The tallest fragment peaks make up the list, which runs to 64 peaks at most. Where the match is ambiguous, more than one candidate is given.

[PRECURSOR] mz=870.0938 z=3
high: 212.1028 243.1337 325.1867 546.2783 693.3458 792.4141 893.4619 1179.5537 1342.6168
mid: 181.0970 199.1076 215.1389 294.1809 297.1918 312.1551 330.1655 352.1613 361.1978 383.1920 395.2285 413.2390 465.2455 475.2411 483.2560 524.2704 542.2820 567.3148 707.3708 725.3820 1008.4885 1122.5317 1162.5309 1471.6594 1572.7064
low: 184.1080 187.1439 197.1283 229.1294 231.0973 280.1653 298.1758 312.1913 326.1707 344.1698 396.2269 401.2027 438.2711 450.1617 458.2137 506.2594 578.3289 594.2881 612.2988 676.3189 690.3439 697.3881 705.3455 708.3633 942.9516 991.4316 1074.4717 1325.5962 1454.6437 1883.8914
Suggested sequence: LESAPNIPTLTEYGNDTVFANWR, probability 99%
Molecular formula: C117H174N30O38
Mass error: -0.4 ppm
Backbone bonds with an ion: 17 of 22
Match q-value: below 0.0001
Protein's organism: Aliivibrio salmonicida
Peak annotations:
181.0970 internal PT-H2O
184.1080 internal PN-CO
199.1076 internal PT
212.1028 internal PN
215.1389 a2
231.0973 internal TE
243.1337 b2
294.1809 internal IPT-H2O
312.1551 b3-H2O
312.1913 internal IPT
325.1867 internal PNI
330.1655 b3
344.1698 y2-NH3
361.1978 y2
383.1920 b4-H2O
396.2269 internal APNI
401.2027 b4
413.2390 internal PTLT
450.1617 internal YGND
458.2137 y3-NH3
475.2411 y3
542.2820 internal PTLTE
546.2783 y4
594.2881 b6-H2O
612.2988 b6
676.3189 y5-NH3
693.3458 y5
697.3881 a7
705.3455 internal PTLTEY
707.3708 b7-H2O
725.3820 b7
792.4141 y6
893.4619 y7
1008.4885 y8
1122.5317 y9
1162.5309 y10-NH3
1179.5537 y10
1325.5962 y11-NH3
1342.6168 y11
1454.6437 y12-NH3
1471.6594 y12
1572.7064 y13
1883.8914 y16

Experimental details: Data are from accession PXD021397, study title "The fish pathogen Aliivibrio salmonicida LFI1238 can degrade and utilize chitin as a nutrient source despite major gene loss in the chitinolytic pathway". The sample was taken from Aliivibrio salmonicida LFI1238. The sample: strain: LFI1238; medium: minimal medium with 1% beta-chitin as sole carbon source; time: mid-exponential phase. The protease here was trypsin. Instrument: Q Exactive; fragmentation: HCD.